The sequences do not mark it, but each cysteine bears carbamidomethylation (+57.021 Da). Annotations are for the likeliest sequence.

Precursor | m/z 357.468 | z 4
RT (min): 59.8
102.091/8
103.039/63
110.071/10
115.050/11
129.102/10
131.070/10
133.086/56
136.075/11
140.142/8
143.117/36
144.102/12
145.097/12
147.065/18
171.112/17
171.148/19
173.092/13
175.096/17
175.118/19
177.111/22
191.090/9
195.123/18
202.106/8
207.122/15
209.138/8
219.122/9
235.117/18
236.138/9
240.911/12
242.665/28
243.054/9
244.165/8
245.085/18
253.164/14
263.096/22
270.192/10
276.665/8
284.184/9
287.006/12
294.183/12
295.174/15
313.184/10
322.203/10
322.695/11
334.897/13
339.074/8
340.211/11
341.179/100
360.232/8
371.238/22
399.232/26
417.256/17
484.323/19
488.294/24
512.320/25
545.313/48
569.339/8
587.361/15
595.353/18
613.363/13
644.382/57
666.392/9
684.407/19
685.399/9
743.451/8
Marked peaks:
175.118	y1 +R
417.256	y2 +K(gg)
545.313	y3 +Q
644.382	y4 +V
322.695	y4²⁺
743.451	y5 +V
270.192	b2 +IR
399.232	b3 +E
512.320	b4 +L
613.363	b5 +T
684.407	b6 +A
253.164	b2-NH3
595.353	b5-H2O
666.392	b6-H2O
371.238	a3
484.323	a4
569.339	internal-VVQK(gg)
Assignment: IRELTAVVQK(gg)R
Confidence: 0.99
Precursor neutral mass: 1425.843 Da; Order not shown by the fragments: I1-R2

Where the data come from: Sample origin: Homo sapiens. Sample details: strain: HCT116; material: cells; health: colon carcinoma; treatment: untreated; dose: 0 M; time: 0 min; extract: di-Gly peptide enrichment of TUBE-captured ubiquitylated proteins. Digest: trypsin. Source instrument: Q Exactive.